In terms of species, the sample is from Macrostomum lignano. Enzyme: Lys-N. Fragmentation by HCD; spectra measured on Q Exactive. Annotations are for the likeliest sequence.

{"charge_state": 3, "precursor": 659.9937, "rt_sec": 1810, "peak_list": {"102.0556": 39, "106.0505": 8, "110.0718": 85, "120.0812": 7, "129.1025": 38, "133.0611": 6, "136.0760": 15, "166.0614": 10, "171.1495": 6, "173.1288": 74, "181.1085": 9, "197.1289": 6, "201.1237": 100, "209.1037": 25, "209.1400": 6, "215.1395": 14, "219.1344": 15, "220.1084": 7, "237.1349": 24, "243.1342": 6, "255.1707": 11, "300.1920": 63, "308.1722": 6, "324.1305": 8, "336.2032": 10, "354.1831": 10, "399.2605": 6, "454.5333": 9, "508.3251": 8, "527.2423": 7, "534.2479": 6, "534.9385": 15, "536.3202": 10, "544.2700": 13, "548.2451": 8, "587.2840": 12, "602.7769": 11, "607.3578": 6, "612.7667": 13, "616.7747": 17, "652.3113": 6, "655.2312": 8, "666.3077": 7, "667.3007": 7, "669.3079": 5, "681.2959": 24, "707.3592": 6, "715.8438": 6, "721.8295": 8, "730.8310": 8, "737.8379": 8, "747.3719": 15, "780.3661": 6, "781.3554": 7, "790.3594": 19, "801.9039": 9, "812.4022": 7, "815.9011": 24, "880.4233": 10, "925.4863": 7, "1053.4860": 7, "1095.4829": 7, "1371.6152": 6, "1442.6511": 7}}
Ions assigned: y1 +S (106.0505) | y2 +L (219.1344) | y8 (812.4022) | y9 +L (925.4863) | y13 (1371.6152) | y14 +A (1442.6511) | y14^2+ (721.8295) | y15^2+ +H (790.3594) | b2 +SL (201.1237) | b3 +V (300.1920) | b4 +V (399.2605) | b5 +H (536.3202) | b6 +A (607.3578) | b10 (1053.4860) | b10^2+ (527.2423) | b15^2+ (747.3719) | b16^2+ +H (815.9011) | b17^2+ +E (880.4233) | y15-H2O^2+ (781.3554) | a2 (173.1288) | a5 (508.3251) | internal HA-CO (181.1085) | internal HA (209.1037) | internal VH-CO (209.1400) | internal EL-CO (215.1395) | internal VH (237.1349) | internal EL (243.1342) | internal VHA (308.1722) | internal HAD (324.1305) | internal VVH (336.2032) | imm. E (102.0556) | imm. H (110.0718)
Candidates:
1. SLVVHADTDDLGRGGHELS (confidence 0.99)
Modified residues: none | Molecular formula: C82H132N26O31 | Precursor mass error: +2.1 ppm | Explained intensity: 66% | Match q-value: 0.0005 | Peptide ends: one end was not made by the enzyme | Residues whose order the peaks leave open: S1-L2, D7-D10, G12-G15